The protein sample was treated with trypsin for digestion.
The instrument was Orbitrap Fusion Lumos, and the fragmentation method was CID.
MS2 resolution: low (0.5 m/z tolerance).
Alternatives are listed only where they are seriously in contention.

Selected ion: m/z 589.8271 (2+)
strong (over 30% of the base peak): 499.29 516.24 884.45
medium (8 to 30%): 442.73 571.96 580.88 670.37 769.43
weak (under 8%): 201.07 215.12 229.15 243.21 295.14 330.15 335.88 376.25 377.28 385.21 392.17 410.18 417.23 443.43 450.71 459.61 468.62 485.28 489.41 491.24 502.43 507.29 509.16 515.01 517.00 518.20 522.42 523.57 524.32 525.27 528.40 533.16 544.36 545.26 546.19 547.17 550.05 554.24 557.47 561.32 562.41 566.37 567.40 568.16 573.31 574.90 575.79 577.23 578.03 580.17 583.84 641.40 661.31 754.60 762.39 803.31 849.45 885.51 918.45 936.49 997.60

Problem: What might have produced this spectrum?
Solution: [TMT6plex]-TPEIVDLY
Confidence: 99%

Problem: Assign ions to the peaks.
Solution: b4 at 670.37 | b5 at 769.43 | b6 at 884.45 | b7 at 997.60 | y4-H2O at 491.24 | parent-H2O^2 at 580.88 | b6 13C at 885.51

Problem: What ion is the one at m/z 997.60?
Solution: The annotation at m/z 997.60 is b7, which stands for the first 7 residues (TPEIVDL), charge 1+.

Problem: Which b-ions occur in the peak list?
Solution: b4, b5, b6 and b7.

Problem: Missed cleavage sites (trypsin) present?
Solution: Missed sites: 0.